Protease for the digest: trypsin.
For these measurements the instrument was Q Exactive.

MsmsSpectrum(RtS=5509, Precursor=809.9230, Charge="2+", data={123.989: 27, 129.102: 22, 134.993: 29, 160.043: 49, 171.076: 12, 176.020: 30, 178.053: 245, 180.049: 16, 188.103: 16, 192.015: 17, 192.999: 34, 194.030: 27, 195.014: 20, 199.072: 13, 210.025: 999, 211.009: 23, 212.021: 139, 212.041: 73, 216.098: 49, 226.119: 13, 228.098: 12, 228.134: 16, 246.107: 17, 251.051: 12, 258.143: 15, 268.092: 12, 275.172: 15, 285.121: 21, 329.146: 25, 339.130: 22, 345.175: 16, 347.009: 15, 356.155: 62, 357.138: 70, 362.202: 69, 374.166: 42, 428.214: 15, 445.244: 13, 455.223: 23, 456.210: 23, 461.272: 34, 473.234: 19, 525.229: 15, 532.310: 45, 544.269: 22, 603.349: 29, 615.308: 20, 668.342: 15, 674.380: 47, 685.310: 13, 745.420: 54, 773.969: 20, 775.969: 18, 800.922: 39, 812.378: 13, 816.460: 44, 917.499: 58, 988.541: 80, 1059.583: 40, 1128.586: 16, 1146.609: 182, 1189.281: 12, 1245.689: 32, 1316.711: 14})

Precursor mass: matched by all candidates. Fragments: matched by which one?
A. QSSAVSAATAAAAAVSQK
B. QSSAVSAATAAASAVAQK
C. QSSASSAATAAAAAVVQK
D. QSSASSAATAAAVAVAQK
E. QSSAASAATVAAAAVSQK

Answer: A
Ion types: b and y; matched: 17 for A, 14 for B, 5 for C, 5 for D and 11 for E.

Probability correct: 0.99
Assignments:
129.102 → y1-H2O
188.103 → a2
199.072 → b2-NH3
216.098 → b2
228.098 → SSA-H2O internal
246.107 → SSA internal
258.143 → y2-NH3
275.172 → y2
285.121 → b3-H2O
345.175 → y3-NH3
356.155 → b4-H2O
357.138 → b4-NH3
362.202 → y3
374.166 → b4
445.244 → a5
455.223 → b5-H2O
456.210 → b5-NH3
461.272 → y4
473.234 → b5
532.310 → y5
603.349 → y6
674.380 → y7
685.310 → b8-NH3
745.420 → y8
800.922 → precursor-H2O 2+
816.460 → y9
917.499 → y10
988.541 → y11
1059.583 → y12
1128.586 → y13-H2O
1146.609 → y13
1245.689 → y14
1316.711 → y15